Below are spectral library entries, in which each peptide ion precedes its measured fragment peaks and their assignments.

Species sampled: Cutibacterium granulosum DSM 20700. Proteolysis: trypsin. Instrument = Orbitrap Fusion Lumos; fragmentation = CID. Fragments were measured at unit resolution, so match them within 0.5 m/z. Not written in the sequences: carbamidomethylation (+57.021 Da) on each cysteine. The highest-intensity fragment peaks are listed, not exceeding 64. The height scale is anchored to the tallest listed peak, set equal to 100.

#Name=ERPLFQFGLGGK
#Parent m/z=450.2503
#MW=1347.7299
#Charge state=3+
| Mass | Rel. Int. | Annotation |
| --- | --- | --- |
| 146.00 | 14 |  |
| 210.02 | 6 |  |
| 261.12 | 16 | y3 |
| 289.60 | 7 |  |
| 299.17 | 9 |  |
| 301.11 | 4 |  |
| 308.25 | 8 |  |
| 313.29 | 7 |  |
| 322.15 | 9 | b5 2+ |
| 344.99 | 5 |  |
| 350.81 | 6 |  |
| 353.93 | 7 |  |
| 371.30 | 4 |  |
| 374.14 | 8 |  |
| 377.33 | 54 | b6-H2O 2+ |
| 386.36 | 29 | b6 2+ |
| 400.27 | 7 |  |
| 401.24 | 4 |  |
| 420.14 | 5 |  |
| 421.14 | 4 |  |
| 427.35 | 4 | y8 2+ |
| 429.38 | 28 |  |
| 430.31 | 5 |  |
| 431.30 | 69 | y5 |
| 432.29 | 12 | y5 isotope |
| 435.94 | 15 |  |
| 436.99 | 6 |  |
| 438.73 | 12 |  |
| 444.21 | 9 |  |
| 459.86 | 18 | b7 2+ |
| 478.36 | 20 | b4-H2O |
| 479.32 | 7 |  |
| 485.76 | 14 |  |
| 486.39 | 10 |  |
| 488.32 | 5 | b8 2+ |
| 496.33 | 6 | b4 |
| 500.36 | 6 |  |
| 532.57 | 4 |  |
| 536.53 | 7 |  |
| 554.23 | 4 |  |
| 559.73 | 4 |  |
| 565.74 | 6 |  |
| 573.38 | 4 | b10 2+ |
| 578.36 | 100 | y6 |
| 579.32 | 27 | y6 isotope |
| 585.35 | 6 |  |
| 593.45 | 20 |  |
| 594.43 | 5 |  |
| 625.33 | 25 | b5-H2O |
| 626.28 | 4 | b5-H2O isotope |
| 642.52 | 8 |  |
| 643.38 | 12 | b5 |
| 644.20 | 4 | b5 isotope |
| 658.45 | 8 |  |
| 689.39 | 8 |  |
| 690.39 | 4 |  |
| 706.46 | 20 | y7 |
| 707.39 | 4 | y7 isotope |
| 753.43 | 21 | b6-H2O |
| 754.38 | 4 |  |
| 771.46 | 7 | b6 |
| 772.46 | 5 |  |
| 827.39 | 13 |  |
| 828.65 | 4 |  |
Reliability: 0.99

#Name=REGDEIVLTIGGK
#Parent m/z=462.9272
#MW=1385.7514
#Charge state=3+
| Mass | Rel. Int. | Annotation |
| --- | --- | --- |
| 185.11 | 9 |  |
| 213.16 | 11 |  |
| 261.16 | 8 | y3 |
| 288.21 | 25 |  |
| 294.72 | 9 | y6 2+ |
| 295.75 | 17 |  |
| 319.33 | 8 |  |
| 344.30 | 20 | y7 2+ |
| 345.40 | 8 |  |
| 350.73 | 8 | b6 2+ |
| 354.85 | 16 |  |
| 359.81 | 9 |  |
| 368.84 | 18 |  |
| 374.21 | 16 | y4 |
| 385.32 | 8 |  |
| 399.36 | 55 |  |
| 400.37 | 40 |  |
| 404.43 | 20 |  |
| 419.25 | 63 |  |
| 420.28 | 13 |  |
| 426.39 | 20 |  |
| 447.93 | 11 | b8-H2O 2+ |
| 448.94 | 46 |  |
| 453.42 | 11 |  |
| 454.13 | 13 |  |
| 456.86 | 18 |  |
| 475.32 | 32 | y5 |
| 481.94 | 15 |  |
| 490.32 | 8 |  |
| 491.32 | 58 |  |
| 492.39 | 33 |  |
| 499.45 | 43 |  |
| 500.52 | 8 |  |
| 507.40 | 9 | b9 2+ |
| 531.56 | 9 |  |
| 548.05 | 8 |  |
| 550.62 | 9 |  |
| 554.74 | 9 |  |
| 557.01 | 61 |  |
| 557.85 | 9 |  |
| 583.51 | 9 | b11-H2O 2+ |
| 584.40 | 10 |  |
| 587.58 | 51 |  |
| 588.36 | 94 | y6 |
| 589.41 | 18 | y6 isotope |
| 590.39 | 100 |  |
| 591.36 | 24 |  |
| 592.50 | 13 |  |
| 606.48 | 14 |  |
| 637.45 | 30 |  |
| 638.41 | 11 |  |
| 670.76 | 9 |  |
| 671.48 | 8 |  |
| 680.19 | 28 |  |
| 687.47 | 23 | y7 |
| 698.43 | 34 |  |
| 699.41 | 14 |  |
| 700.37 | 40 | b6 |
| 701.35 | 14 | b6 isotope |
| 715.60 | 23 |  |
| 797.44 | 26 |  |
| 798.42 | 9 |  |
| 799.42 | 12 | b7 |
| 800.47 | 8 |  |
Reliability: 0.99